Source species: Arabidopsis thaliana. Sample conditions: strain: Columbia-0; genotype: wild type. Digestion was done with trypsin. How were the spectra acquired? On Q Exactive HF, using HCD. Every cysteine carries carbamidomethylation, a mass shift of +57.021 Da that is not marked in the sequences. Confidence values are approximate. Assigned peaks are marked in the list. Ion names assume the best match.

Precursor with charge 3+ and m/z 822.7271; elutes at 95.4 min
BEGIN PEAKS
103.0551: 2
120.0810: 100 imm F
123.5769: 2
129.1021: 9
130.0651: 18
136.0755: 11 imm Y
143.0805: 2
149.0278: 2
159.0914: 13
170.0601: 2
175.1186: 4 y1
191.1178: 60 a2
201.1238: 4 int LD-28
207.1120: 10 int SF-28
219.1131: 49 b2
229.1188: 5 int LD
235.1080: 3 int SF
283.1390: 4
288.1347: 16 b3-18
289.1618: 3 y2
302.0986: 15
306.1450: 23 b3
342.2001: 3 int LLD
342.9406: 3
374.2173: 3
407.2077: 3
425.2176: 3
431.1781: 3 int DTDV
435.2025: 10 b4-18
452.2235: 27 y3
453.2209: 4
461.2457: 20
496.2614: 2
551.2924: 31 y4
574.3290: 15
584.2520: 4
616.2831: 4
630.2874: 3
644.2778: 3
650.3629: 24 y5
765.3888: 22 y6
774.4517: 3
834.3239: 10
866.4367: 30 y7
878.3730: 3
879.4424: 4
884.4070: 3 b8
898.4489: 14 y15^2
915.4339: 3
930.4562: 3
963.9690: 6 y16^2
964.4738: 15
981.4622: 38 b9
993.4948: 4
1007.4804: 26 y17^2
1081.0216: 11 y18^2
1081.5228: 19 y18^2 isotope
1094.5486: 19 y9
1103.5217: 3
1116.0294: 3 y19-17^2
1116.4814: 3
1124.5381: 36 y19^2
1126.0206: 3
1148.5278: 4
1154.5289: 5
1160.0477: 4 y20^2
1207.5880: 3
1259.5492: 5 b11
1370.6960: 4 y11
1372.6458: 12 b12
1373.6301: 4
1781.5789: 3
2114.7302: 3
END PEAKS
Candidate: FASFSMGRPDYLLDTDVVYNR, probability 0.99
Mods: none; Formula: C111H164N28O34S; Calculated mass: 2465.1685 Da; Bonds covered: 18 of 20; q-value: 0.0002; Precursor neutral mass: 2465.159 Da; Order not fixed by the main ion series: G7-R8, L13-D14